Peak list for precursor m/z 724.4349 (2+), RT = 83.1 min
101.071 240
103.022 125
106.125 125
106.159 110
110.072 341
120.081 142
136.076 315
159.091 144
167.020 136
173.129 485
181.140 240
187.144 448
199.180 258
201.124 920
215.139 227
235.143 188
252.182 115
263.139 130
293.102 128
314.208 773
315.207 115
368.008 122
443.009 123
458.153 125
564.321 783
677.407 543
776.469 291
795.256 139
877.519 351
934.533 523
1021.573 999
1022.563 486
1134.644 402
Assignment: SIILSGTVLPSAQR[+6.0201], probability 50%; SILLSGTVLPSAQR[+6.0201], probability 50%
Observed mass: 1446.855 Da
Peak annotations for the first candidate: [(181.140, "y1"), (564.321, "y5"), (677.407, "y6"), (776.469, "y7"), (877.519, "y8"), (934.533, "y9"), (1021.573, "y10"), (1134.644, "y11"), (201.124, "b2"), (314.208, "b3"), (173.129, "a2"), (101.071, "immonium Q")]

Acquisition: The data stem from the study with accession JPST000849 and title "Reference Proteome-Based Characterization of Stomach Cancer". Sample source (organism): Homo sapiens. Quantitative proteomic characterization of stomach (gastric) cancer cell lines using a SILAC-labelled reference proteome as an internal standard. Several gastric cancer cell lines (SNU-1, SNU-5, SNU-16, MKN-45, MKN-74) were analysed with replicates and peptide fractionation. The sample: strain: SNU-1; material: cells; health: stomach cancer; fraction: fraction 7. Proteolysis: trypsin. MS/MS on Q Exactive, fragmentation by HCD.